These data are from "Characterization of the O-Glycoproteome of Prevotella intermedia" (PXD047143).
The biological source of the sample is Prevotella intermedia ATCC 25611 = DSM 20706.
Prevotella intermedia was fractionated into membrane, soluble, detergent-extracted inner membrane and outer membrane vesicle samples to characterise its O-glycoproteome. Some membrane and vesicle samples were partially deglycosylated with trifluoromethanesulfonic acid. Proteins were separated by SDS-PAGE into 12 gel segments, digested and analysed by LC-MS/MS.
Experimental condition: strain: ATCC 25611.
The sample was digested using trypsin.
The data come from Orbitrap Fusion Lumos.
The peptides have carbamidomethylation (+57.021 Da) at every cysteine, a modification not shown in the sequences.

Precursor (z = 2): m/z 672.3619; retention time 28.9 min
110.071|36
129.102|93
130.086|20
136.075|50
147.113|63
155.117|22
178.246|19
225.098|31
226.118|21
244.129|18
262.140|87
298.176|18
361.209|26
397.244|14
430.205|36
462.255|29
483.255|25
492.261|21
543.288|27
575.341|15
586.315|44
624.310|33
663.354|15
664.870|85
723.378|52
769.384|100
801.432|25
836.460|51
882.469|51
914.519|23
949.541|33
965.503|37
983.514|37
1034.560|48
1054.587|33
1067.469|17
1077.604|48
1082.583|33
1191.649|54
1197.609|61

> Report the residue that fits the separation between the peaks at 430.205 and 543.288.
The interval measures 113.083 and matches leucine or isoleucine (L/I), residue mass 113.084.

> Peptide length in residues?
Its length is 12 residues.

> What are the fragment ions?
- 769.384: b7
- 129.102: y1-H2O
- 262.140: y2
- 147.113: y1
- 1197.609: b11
- 882.469: b8
- 983.514: b9
- 965.503: b9-H2O
- 430.205: b4
- 1082.583: b10
- 1054.587: a10
- 462.255: y4
- 543.288: b5
- 361.209: y3
- 483.255: b9-H2O++
- 801.432: y7
- 914.519: y8
- 492.261: b9++
- 130.086: y1-NH3
- 244.129: y2-H2O
- 663.354: precursor-H2O++
- 575.341: y5

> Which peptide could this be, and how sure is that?
GRTDLPEITVDK
Certainty: confident

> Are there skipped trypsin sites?
The peptide has 1, after R2.

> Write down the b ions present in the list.
b4, b5, b7, b8, b9, b10 and b11.